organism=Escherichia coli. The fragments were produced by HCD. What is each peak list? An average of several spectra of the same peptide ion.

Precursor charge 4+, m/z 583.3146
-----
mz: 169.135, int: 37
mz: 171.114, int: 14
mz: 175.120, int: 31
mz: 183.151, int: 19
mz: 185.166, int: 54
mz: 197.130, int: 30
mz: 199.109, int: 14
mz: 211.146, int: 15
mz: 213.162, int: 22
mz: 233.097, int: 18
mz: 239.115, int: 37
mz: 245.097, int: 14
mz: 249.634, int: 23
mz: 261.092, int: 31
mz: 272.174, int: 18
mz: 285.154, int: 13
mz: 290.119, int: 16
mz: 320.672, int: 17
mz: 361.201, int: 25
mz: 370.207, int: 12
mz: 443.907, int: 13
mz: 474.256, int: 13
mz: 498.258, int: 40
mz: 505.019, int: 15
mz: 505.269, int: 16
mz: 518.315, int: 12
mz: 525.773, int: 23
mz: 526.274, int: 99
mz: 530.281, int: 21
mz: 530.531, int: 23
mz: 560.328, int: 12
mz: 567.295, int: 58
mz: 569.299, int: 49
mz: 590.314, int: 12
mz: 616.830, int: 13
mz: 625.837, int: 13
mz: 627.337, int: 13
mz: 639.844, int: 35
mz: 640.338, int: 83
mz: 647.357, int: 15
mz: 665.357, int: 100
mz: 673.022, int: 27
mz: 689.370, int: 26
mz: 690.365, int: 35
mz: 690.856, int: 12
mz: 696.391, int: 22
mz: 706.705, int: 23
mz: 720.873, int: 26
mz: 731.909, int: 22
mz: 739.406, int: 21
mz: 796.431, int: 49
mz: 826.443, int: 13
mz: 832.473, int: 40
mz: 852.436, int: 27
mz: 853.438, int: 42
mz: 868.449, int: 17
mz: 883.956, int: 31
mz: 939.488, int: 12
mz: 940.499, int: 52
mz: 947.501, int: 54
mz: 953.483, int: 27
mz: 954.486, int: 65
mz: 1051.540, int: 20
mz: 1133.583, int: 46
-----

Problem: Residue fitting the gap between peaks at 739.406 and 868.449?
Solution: With a residue mass of 129.043, glutamate (E) matches the gap of 129.043.

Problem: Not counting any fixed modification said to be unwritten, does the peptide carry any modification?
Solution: No modifications to list.

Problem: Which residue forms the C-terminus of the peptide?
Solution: Arginine (R).

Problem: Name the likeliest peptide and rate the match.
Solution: {"LVTHLDVSREQLAEVAAHWR": "99%"}

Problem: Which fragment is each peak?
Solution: {"171.11": "internal VA", "175.12": "y_1", "185.17": "a_2", "213.16": "b_2", "239.12": "internal TH", "249.63": "y_3²⁺", "285.15": "y_4²⁺", "320.67": "y_5²⁺", "361.20": "y_2", "370.21": "y_6²⁺", "498.26": "y_3", "505.02": "y_17⁴⁺", "505.27": "y_17⁴⁺+i", "530.28": "y_18⁴⁺", "530.53": "y_18⁴⁺+i", "569.30": "y_4", "627.34": "y_16³⁺", "639.84": "b_11²⁺", "640.34": "y_5", "673.02": "y_17³⁺", "696.39": "b_12²⁺", "706.71": "y_18³⁺", "731.91": "b_13²⁺", "739.41": "y_6", "796.43": "b_14²⁺", "826.44": "y_14²⁺", "868.45": "y_7", "883.96": "y_15²⁺", "939.49": "y_8", "940.50": "y_16²⁺"}